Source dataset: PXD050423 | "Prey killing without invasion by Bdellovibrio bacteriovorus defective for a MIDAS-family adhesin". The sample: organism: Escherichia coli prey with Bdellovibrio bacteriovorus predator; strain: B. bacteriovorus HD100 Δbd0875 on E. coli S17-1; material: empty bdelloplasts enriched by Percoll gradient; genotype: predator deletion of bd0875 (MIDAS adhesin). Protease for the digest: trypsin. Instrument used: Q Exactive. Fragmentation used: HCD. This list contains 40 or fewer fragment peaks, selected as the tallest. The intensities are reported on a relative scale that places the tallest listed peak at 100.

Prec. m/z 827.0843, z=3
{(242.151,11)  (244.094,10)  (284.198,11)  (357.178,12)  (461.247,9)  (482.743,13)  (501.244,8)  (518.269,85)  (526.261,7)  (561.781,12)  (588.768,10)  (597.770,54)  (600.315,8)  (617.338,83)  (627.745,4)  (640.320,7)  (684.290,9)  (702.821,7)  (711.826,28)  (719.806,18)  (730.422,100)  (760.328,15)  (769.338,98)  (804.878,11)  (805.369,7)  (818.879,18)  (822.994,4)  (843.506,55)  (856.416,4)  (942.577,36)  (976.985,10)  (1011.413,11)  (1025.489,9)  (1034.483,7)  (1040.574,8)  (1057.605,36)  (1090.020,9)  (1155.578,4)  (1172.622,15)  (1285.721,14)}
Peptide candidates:
1) VALQDAGLSVSDIDDVILVGGQTR with a calcium ion in place of two protons (+37.947 Da) (unlocalised): fairly confident
Peak annotations:
461.247,y4
518.269,y5
617.338,y6
730.422,y7
843.506,y8
942.577,y9
1057.605,y10
1172.622,y11
1285.721,y12
856.416,y16 2+
976.985,y19 2+
284.198,b3
501.244,y5-NH3
600.315,y6-NH3
1040.574,y10-NH3
1025.489,y20-H2O 2+
1090.020,y21-NH3 2+
242.151,internal-LQ
244.094,internal-QD
357.178,internal-LQD